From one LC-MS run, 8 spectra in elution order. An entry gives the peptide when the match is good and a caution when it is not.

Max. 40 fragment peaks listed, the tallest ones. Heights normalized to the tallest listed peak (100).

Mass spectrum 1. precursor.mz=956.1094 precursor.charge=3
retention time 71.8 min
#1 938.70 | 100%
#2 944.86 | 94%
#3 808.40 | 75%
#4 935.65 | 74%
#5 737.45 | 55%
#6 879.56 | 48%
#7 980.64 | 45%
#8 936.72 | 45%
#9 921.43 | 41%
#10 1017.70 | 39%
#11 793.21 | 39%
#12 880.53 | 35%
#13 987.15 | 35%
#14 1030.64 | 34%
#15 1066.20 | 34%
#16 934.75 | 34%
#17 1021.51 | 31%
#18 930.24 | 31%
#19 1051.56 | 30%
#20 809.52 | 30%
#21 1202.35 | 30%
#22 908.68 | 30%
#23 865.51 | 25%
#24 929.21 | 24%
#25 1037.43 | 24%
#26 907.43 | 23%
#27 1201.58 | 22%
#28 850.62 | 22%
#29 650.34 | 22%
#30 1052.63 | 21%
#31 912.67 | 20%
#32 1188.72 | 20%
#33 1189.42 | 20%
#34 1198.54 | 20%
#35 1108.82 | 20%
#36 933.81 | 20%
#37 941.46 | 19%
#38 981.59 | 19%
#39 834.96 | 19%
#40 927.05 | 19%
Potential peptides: not identified

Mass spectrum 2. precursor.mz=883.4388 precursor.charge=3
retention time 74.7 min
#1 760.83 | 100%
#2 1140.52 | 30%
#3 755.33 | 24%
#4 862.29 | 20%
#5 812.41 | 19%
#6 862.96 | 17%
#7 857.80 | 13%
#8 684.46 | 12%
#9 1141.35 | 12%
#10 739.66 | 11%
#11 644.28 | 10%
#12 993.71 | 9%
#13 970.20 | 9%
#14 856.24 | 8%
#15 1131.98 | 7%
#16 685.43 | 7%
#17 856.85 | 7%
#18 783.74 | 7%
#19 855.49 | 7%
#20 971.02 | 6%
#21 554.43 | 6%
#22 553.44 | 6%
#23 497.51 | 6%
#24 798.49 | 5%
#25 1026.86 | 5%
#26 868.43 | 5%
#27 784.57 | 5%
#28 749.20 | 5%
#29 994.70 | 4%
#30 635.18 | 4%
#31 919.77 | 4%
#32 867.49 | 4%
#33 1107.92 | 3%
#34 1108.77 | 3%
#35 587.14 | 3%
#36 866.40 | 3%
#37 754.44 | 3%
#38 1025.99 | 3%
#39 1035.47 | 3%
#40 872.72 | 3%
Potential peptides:
1. C(pyrocam)IIPNETKSP(ox)GVMDNPLVMHQLR 60%
2. C(pyrocam)IIPNETKSPGVM(ox)DNPLVMHQLR 15%
The fragments leave the site open.
Peak assignments under the best match:
#1 760.83 | 100% (y(20)^3+)
#2 1140.52 | 30% (y(20)^2+)
#3 755.33 | 24% (y(13)^2+)
#4 862.29 | 20% (?)
#5 812.41 | 19% (y(14)^2+)
#6 862.96 | 17% (?)
#7 857.80 | 13% (?)
#8 684.46 | 12% (y(5))
#9 1141.35 | 12% (?)
#10 739.66 | 11% (?)
#11 644.28 | 10% (?)
#12 993.71 | 9% (y(8))
#13 970.20 | 9% (y(17)^2+)
#14 856.24 | 8% (?)
#15 1131.98 | 7% (?)
#16 685.43 | 7% (y(5) isotope)
#17 856.85 | 7% (?)
#18 783.74 | 7% (?)
#19 855.49 | 7% (y(15)^2+)
#20 971.02 | 6% (?)
#21 554.43 | 6% (y(9)^2+)
#22 553.44 | 6% (y(4))
#23 497.51 | 6% (y(8)^2+)
#24 798.49 | 5% (?)
#25 1026.86 | 5% (?)
#26 868.43 | 5% (?)
#27 784.57 | 5% (?)
#28 749.20 | 5% (?)
#29 994.70 | 4% (y(8) isotope)
#30 635.18 | 4% (?)
#31 919.77 | 4% (y(16)^2+)
#32 867.49 | 4% (?)
#33 1107.92 | 3% (?)
#34 1108.77 | 3% (?)
#35 587.14 | 3% (?)
#36 866.40 | 3% (?)
#37 754.44 | 3% (?)
#38 1025.99 | 3% (?)
#39 1035.47 | 3% (?)
#40 872.72 | 3% (?)

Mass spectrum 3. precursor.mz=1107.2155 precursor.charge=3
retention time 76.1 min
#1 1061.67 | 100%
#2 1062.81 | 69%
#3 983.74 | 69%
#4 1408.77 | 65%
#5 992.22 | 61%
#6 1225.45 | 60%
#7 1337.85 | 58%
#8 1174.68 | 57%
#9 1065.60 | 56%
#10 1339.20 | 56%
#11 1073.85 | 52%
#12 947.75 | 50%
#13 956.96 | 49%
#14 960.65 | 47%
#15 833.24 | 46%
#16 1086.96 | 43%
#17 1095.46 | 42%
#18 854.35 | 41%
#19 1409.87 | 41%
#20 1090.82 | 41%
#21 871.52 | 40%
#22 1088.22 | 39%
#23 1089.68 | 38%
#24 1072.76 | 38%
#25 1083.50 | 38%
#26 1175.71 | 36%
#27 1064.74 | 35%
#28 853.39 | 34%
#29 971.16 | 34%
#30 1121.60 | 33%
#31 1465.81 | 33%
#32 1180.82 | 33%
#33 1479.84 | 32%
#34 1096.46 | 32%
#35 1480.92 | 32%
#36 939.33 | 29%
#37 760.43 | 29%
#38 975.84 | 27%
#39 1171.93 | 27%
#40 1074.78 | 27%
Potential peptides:
1. QREEQAEPDGTEVADK(cam)AAYLTSLNSADLLK 15%
2. QREEQAEPD(cam)GTEVADKAAYLTSLNSADLLK 10%
3. QREEQAEPDGTEVAD(cam)KAAYLTSLNSADLLK 10%
The fragments leave the site open.
Peak assignments under the best match:
#1 1061.67 | 100% (y(10))
#2 1062.81 | 69% (y(10) isotope)
#3 983.74 | 69% (?)
#4 1408.77 | 65% (y(13))
#5 992.22 | 61% (b(18)^2+)
#6 1225.45 | 60% (y(23)^2+)
#7 1337.85 | 58% (y(12))
#8 1174.68 | 57% (y(11))
#9 1065.60 | 56% (?)
#10 1339.20 | 56% (?)
#11 1073.85 | 52% (b(19)^2+)
#12 947.75 | 50% (?)
#13 956.96 | 49% (?)
#14 960.65 | 47% (y(9))
#15 833.24 | 46% (y(15)^2+)
#16 1086.96 | 43% (?)
#17 1095.46 | 42% (?)
#18 854.35 | 41% (?)
#19 1409.87 | 41% (y(13) isotope)
#20 1090.82 | 41% (y(20)^2+)
#21 871.52 | 40% (b(7))
#22 1088.22 | 39% (?)
#23 1089.68 | 38% (?)
#24 1072.76 | 38% (?)
#25 1083.50 | 38% (b(9))
#26 1175.71 | 36% (y(11) isotope)
#27 1064.74 | 35% (y(29)^3+ or b(19)-H2O^2+)
#28 853.39 | 34% (?)
#29 971.16 | 34% (?)
#30 1121.60 | 33% (?)
#31 1465.81 | 33% (?)
#32 1180.82 | 33% (b(21)^2+)
#33 1479.84 | 32% (y(14))
#34 1096.46 | 32% (?)
#35 1480.92 | 32% (y(14) isotope)
#36 939.33 | 29% (?)
#37 760.43 | 29% (y(7))
#38 975.84 | 27% (y(18)^2+)
#39 1171.93 | 27% (b(21)-H2O^2+ or b(21)-NH3^2+)
#40 1074.78 | 27% (?)

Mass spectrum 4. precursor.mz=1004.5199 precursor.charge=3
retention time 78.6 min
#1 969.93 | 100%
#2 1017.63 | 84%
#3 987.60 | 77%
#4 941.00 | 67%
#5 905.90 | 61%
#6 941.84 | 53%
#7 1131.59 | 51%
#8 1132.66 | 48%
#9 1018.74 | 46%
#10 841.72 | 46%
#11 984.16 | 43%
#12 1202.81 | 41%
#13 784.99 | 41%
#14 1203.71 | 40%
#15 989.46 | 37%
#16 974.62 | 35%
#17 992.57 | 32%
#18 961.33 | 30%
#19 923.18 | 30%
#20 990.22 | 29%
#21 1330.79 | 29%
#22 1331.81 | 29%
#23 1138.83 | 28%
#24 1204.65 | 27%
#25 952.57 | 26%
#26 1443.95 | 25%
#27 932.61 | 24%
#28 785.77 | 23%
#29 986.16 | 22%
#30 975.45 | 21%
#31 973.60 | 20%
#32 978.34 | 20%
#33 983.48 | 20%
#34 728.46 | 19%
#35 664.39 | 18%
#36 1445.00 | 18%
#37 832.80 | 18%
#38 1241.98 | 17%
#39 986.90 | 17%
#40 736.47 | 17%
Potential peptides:
1. (cam)-KDQTPGKGTLEDQIIQANPALEAFGNAK 20%
2. K(cam)DQTPGKGTLEDQIIQANPALEAFGNAK 5%
The fragments leave the site open.
Peak assignments under the best match:
#1 969.93 | 100% (?)
#2 1017.63 | 84% (y(10))
#3 987.60 | 77% (?)
#4 941.00 | 67% (b(17)^2+)
#5 905.90 | 61% (b(16)^2+)
#6 941.84 | 53% (?)
#7 1131.59 | 51% (y(11))
#8 1132.66 | 48% (?)
#9 1018.74 | 46% (y(10) isotope)
#10 841.72 | 46% (b(15)^2+)
#11 984.16 | 43% (?)
#12 1202.81 | 41% (y(12))
#13 784.99 | 41% (b(14)^2+)
#14 1203.71 | 40% (?)
#15 989.46 | 37% (?)
#16 974.62 | 35% (?)
#17 992.57 | 32% (?)
#18 961.33 | 30% (?)
#19 923.18 | 30% (?)
#20 990.22 | 29% (?)
#21 1330.79 | 29% (y(13))
#22 1331.81 | 29% (y(13) isotope)
#23 1138.83 | 28% (b(21)^2+)
#24 1204.65 | 27% (?)
#25 952.57 | 26% (b(9)-H2O)
#26 1443.95 | 25% (y(14))
#27 932.61 | 24% (?)
#28 785.77 | 23% (?)
#29 986.16 | 22% (?)
#30 975.45 | 21% (?)
#31 973.60 | 20% (?)
#32 978.34 | 20% (?)
#33 983.48 | 20% (?)
#34 728.46 | 19% (b(13)^2+)
#35 664.39 | 18% (b(12)^2+)
#36 1445.00 | 18% (y(14) isotope)
#37 832.80 | 18% (?)
#38 1241.98 | 17% (y(24)^2+)
#39 986.90 | 17% (?)
#40 736.47 | 17% (y(7))

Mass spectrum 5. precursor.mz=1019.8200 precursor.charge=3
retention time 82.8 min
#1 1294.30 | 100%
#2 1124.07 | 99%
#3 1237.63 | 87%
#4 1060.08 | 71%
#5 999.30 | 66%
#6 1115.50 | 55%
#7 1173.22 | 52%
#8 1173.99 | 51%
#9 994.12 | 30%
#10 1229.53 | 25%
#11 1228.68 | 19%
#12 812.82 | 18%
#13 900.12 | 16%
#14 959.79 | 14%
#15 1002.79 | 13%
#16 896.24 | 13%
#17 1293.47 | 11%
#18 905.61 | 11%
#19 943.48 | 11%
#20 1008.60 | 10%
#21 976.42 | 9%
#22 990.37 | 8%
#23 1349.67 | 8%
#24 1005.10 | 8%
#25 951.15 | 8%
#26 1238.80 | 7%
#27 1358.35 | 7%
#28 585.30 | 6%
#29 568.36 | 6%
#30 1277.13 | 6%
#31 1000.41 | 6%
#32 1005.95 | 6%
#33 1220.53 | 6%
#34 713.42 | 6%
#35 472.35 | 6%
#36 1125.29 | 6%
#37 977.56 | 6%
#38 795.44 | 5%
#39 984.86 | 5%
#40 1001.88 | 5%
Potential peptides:
1. NDLQLQVQAEQDN(deam)LADAEERC(cam)DQLIK 55%
2. NDLQLQVQAEQDNLADAEERC(cam)DQ(deam)LIK 20%
3. NDLQLQVQAEQ(deam)DNLADAEERC(cam)DQLIK 5%
The fragments leave the site open.
Source protein: Myosin-7 (Myh7, Q91Z83)
Peak assignments under the best match:
#1 1294.30 | 100% (y(22)^2+)
#2 1124.07 | 99% (y(19)^2+)
#3 1237.63 | 87% (y(21)^2+)
#4 1060.08 | 71% (y(18)^2+)
#5 999.30 | 66% (b(18)^2+)
#6 1115.50 | 55% (?)
#7 1173.22 | 52% (y(20)^2+)
#8 1173.99 | 51% (?)
#9 994.12 | 30% (?)
#10 1229.53 | 25% (?)
#11 1228.68 | 19% (y(21)-H2O^2+)
#12 812.82 | 18% (?)
#13 900.12 | 16% (?)
#14 959.79 | 14% (y(16)^2+)
#15 1002.79 | 13% (?)
#16 896.24 | 13% (y(15)^2+)
#17 1293.47 | 11% (?)
#18 905.61 | 11% (?)
#19 943.48 | 11% (y(24)^3+)
#20 1008.60 | 10% (?)
#21 976.42 | 9% (?)
#22 990.37 | 8% (b(18)-H2O^2+ or b(18)-NH3^2+)
#23 1349.67 | 8% (?)
#24 1005.10 | 8% (?)
#25 951.15 | 8% (y(16)-H2O^2+)
#26 1238.80 | 7% (?)
#27 1358.35 | 7% (y(23)^2+)
#28 585.30 | 6% (?)
#29 568.36 | 6% (?)
#30 1277.13 | 6% (?)
#31 1000.41 | 6% (?)
#32 1005.95 | 6% (?)
#33 1220.53 | 6% (?)
#34 713.42 | 6% (?)
#35 472.35 | 6% (?)
#36 1125.29 | 6% (?)
#37 977.56 | 6% (?)
#38 795.44 | 5% (?)
#39 984.86 | 5% (?)
#40 1001.88 | 5% (?)

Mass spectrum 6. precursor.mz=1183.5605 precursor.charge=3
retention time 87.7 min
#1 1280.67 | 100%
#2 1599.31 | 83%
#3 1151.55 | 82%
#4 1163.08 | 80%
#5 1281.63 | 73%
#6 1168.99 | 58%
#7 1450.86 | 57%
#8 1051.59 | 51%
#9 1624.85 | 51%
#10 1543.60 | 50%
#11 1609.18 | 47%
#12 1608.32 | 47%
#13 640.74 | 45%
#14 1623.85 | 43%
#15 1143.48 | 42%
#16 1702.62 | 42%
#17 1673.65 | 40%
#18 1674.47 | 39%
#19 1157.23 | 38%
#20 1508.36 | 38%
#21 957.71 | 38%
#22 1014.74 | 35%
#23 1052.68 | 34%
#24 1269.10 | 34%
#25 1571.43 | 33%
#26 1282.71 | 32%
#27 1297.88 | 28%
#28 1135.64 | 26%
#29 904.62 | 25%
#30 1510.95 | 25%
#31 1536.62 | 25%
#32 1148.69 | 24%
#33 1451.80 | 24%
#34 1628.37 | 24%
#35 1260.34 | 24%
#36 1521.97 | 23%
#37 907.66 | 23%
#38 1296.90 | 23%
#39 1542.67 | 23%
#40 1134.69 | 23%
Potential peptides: no reliable match

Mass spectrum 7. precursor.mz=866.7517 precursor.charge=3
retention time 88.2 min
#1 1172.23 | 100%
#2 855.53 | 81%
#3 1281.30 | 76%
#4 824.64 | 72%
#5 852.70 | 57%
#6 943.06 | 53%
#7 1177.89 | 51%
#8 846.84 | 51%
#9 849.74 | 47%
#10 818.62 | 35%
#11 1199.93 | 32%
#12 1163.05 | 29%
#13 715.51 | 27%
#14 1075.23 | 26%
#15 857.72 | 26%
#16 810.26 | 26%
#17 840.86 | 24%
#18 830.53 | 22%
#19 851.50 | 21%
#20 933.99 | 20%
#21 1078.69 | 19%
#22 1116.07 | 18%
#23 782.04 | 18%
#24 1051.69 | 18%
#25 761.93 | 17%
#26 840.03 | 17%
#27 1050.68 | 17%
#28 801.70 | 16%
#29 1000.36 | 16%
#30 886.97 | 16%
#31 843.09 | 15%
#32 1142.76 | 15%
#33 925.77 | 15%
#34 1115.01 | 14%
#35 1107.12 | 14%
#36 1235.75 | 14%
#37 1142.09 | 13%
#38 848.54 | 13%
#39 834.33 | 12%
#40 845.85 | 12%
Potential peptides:
1. KKLETDISQIQGEMEDIVQEAR, carrying a calcium ion in place of two protons (+37.947 Da) at an undetermined site 40%
Peak assignments:
#1 1172.23 | 100% (?)
#2 855.53 | 81% (?)
#3 1281.30 | 76% (?)
#4 824.64 | 72% (?)
#5 852.70 | 57% (?)
#6 943.06 | 53% (?)
#7 1177.89 | 51% (?)
#8 846.84 | 51% (?)
#9 849.74 | 47% (?)
#10 818.62 | 35% (?)
#11 1199.93 | 32% (?)
#12 1163.05 | 29% (?)
#13 715.51 | 27% (y(6) or b(6))
#14 1075.23 | 26% (?)
#15 857.72 | 26% (?)
#16 810.26 | 26% (?)
#17 840.86 | 24% (?)
#18 830.53 | 22% (y(7))
#19 851.50 | 21% (?)
#20 933.99 | 20% (?)
#21 1078.69 | 19% (?)
#22 1116.07 | 18% (?)
#23 782.04 | 18% (?)
#24 1051.69 | 18% (?)
#25 761.93 | 17% (?)
#26 840.03 | 17% (?)
#27 1050.68 | 17% (y(18)^2+)
#28 801.70 | 16% (?)
#29 1000.36 | 16% (y(17)^2+)
#30 886.97 | 16% (?)
#31 843.09 | 15% (?)
#32 1142.76 | 15% (?)
#33 925.77 | 15% (?)
#34 1115.01 | 14% (y(19)^2+)
#35 1107.12 | 14% (?)
#36 1235.75 | 14% (y(21)^2+)
#37 1142.09 | 13% (?)
#38 848.54 | 13% (?)
#39 834.33 | 12% (?)
#40 845.85 | 12% (?)

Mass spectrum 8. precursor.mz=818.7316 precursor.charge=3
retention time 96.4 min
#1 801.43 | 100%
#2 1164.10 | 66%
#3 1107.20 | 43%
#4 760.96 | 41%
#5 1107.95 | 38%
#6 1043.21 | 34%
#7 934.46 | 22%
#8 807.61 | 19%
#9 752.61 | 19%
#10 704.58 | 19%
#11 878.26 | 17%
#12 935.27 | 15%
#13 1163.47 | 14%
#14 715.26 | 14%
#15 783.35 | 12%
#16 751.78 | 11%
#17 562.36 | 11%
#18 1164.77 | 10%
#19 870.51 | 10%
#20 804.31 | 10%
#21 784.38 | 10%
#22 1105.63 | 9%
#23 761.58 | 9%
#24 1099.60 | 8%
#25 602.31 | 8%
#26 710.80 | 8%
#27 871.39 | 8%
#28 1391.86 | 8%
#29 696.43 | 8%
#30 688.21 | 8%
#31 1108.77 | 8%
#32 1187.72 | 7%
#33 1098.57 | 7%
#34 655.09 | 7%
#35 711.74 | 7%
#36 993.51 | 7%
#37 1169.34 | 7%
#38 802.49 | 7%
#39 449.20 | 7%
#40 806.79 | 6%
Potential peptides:
1. KLETDISQIQGEMEDIVQEAR with a sodium ion in place of a proton (+21.982 Da); the site is not settled 30%
Peak assignments:
#1 801.43 | 100% (?)
#2 1164.10 | 66% (?)
#3 1107.20 | 43% (y(19)^2+)
#4 760.96 | 41% (?)
#5 1107.95 | 38% (?)
#6 1043.21 | 34% (?)
#7 934.46 | 22% (y(16)^2+)
#8 807.61 | 19% (?)
#9 752.61 | 19% (?)
#10 704.58 | 19% (?)
#11 878.26 | 17% (y(15)^2+)
#12 935.27 | 15% (?)
#13 1163.47 | 14% (y(20)^2+)
#14 715.26 | 14% (y(6))
#15 783.35 | 12% (?)
#16 751.78 | 11% (?)
#17 562.36 | 11% (?)
#18 1164.77 | 10% (?)
#19 870.51 | 10% (b(15)^2+)
#20 804.31 | 10% (?)
#21 784.38 | 10% (?)
#22 1105.63 | 9% (?)
#23 761.58 | 9% (y(13)-H2O^2+)
#24 1099.60 | 8% (?)
#25 602.31 | 8% (y(5))
#26 710.80 | 8% (?)
#27 871.39 | 8% (?)
#28 1391.86 | 8% (?)
#29 696.43 | 8% (?)
#30 688.21 | 8% (?)
#31 1108.77 | 8% (?)
#32 1187.72 | 7% (?)
#33 1098.57 | 7% (?)
#34 655.09 | 7% (?)
#35 711.74 | 7% (?)
#36 993.51 | 7% (?)
#37 1169.34 | 7% (?)
#38 802.49 | 7% (?)
#39 449.20 | 7% (?)
#40 806.79 | 6% (?)

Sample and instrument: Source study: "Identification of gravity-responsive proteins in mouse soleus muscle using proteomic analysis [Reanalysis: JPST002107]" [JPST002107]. Sample organism: Mus musculus. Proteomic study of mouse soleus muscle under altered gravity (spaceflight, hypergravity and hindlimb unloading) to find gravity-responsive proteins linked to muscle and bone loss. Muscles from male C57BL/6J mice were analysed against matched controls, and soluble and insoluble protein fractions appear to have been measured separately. Soleus muscle proteins, apparently split into soluble and insoluble fractions, tryptic digestion, LC-MS/MS data-dependent acquisition on LTQ Orbitrap Elite; Mascot search against UniProt, 1% FDR; label-free quantification in Progenesis. Experimental condition: strain: C57BL/6J; material: soleus muscle; treatment: hindlimb unloading. Peptides were generated by digestion with trypsin. The instrument in this experiment was LTQ Orbitrap Elite. Fragments were measured at unit resolution, so match them within 0.5 m/z.